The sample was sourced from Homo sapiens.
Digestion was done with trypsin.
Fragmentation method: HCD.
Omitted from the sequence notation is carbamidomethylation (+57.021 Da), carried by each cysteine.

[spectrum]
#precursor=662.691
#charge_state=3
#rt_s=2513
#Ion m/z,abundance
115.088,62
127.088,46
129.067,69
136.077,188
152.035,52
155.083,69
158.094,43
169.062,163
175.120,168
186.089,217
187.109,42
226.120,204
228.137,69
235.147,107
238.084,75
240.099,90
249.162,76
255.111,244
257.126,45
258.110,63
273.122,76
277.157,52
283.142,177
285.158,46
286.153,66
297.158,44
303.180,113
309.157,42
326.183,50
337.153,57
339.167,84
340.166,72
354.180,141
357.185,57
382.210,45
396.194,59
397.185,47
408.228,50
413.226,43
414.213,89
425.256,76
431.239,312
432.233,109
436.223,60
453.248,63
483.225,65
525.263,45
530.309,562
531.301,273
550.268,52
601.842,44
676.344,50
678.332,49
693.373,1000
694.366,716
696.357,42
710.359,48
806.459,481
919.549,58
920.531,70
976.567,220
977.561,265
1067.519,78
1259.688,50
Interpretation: GQSVQQVGPQ(deam)GLLYVQQR [moderate, 80%] / GQSVQ(deam)QVGPQGLLYVQQR [very low, 10%] / GQSVQQ(deam)VGPQGLLYVQQR [very low, 5%]
The doubt is over which residue is modified.
Source protein: Protein N-terminal asparagine amidohydrolase (NTAN1, Q96AB6)
Protein positions: 35-52
Organism: Homo sapiens
Identified fragments for the leading candidate:
175.120: y1
303.180: y2
431.239: y3
530.309: y4
693.373: y5
806.459: y6
919.549: y7
976.567: y8
1259.688: y11
186.089: b2
273.122: b3
1067.519: b11
286.153: y2-NH3
413.226: y3-H2O
414.213: y3-NH3
676.344: y5-NH3
169.062: b2-NH3
255.111: b3-H2O
354.180: b4-H2O
483.225: b5-NH3
710.359: b7-NH3
158.094: a2
127.088: int. GP-CO
155.083: int. GP
187.109: int. SV
228.137: int. VQ
249.162: int. LY-CO
257.126: int. QQ
277.157: int. LY
285.158: int. QVG
382.210: int. QVGP
136.077: imm(Y)